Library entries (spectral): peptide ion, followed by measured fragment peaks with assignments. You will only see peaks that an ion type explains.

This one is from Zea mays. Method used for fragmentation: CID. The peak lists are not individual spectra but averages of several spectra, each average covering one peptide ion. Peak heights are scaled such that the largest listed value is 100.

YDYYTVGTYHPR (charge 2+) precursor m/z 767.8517
(730.354,100) (y(6))
(930.471,60) (y(8))
(829.418,38) (y(7))
(931.463,24) (y(8)+i)
(442.150,19) (b(3))
(572.285,15) (y(4))
(706.264,13) (b(5))
(1093.538,11) (y(9))
(272.167,10) (y(2))
(688.249,9) (b(5)-H2O)
(673.321,7) (y(5))
(279.099,7) (b(2))
(678.266,7) (a(5))
(677.797,6) (y(11)-NH3(2+))
(1256.614,5) (y(10))
(409.224,5) (y(3))
(605.219,5) (b(4))
P(correct): 99%

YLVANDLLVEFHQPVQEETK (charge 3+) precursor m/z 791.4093
(1048.524,100) (y(18)(2+))
(998.989,81) (y(17)(2+))
(277.149,45) (b(2))
(963.472,36) (y(16)(2+))
(249.154,35) (a(2))
(376.216,25) (b(3))
(830.414,19) (y(7))
(699.352,15) (b(12)-NH3(2+))
(906.450,15) (y(15)(2+))
(848.939,12) (y(14)(2+))
(736.355,12) (y(12)(2+)+i)
(785.726,12) (p-NH3(3+))
(686.320,11) (y(11)(2+))
(735.854,11) (y(12)(2+))
(447.253,11) (b(4))
(1105.063,9) (y(19)(2+))
(958.472,8) (y(8))
(772.384,8) (b(7)-NH3)
(737.042,7) (y(19)(3+))
(676.323,6) (b(6))
(634.295,5) (y(5))
P(correct): 99%